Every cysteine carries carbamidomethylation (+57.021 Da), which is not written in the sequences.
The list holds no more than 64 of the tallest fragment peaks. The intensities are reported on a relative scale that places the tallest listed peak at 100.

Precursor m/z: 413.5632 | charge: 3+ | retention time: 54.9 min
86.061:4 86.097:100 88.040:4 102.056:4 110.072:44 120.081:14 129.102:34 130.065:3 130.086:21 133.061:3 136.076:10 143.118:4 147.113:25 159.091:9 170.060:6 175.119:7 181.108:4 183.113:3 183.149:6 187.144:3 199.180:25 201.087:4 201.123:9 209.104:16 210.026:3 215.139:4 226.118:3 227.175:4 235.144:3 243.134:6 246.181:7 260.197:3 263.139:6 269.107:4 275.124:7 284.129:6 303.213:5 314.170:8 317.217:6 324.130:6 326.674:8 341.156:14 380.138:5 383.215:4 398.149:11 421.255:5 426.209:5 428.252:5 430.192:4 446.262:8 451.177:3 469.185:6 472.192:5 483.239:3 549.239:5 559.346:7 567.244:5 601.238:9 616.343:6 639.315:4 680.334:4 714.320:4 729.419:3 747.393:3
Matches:
#1 HADKDIIEAVK (0.99)
Modified residues: none | Share of listed intensity explained: 65% | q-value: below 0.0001
Peak labels: imm L/I = 86.097; imm D = 88.040; imm E = 102.056; imm H = 110.072; y1-H2O = 129.102; y1-NH3 = 130.086; y1 = 147.113; a2 = 181.108; internal-II-CO = 199.180; internal-EA = 201.087; b2 = 209.104; internal-IE-CO = 215.139; internal-II = 227.175; internal-IE = 243.134; y2 = 246.181; b5-H2O++ = 275.124; b5++ = 284.129; internal-IEA = 314.170; y3 = 317.217; b3 = 324.130; y4-H2O = 428.252; internal-ADKD = 430.192; y4 = 446.262; b5-H2O = 549.239; y5 = 559.346; b5 = 567.244; b6 = 680.334

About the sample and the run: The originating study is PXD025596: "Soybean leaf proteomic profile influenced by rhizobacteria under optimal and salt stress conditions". Sample from Glycine max. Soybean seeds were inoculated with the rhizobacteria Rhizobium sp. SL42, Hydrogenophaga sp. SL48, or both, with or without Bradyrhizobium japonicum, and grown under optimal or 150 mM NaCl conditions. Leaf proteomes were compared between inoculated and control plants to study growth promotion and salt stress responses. The proteins underwent trypsin digestion. Instrument = Q Exactive HF.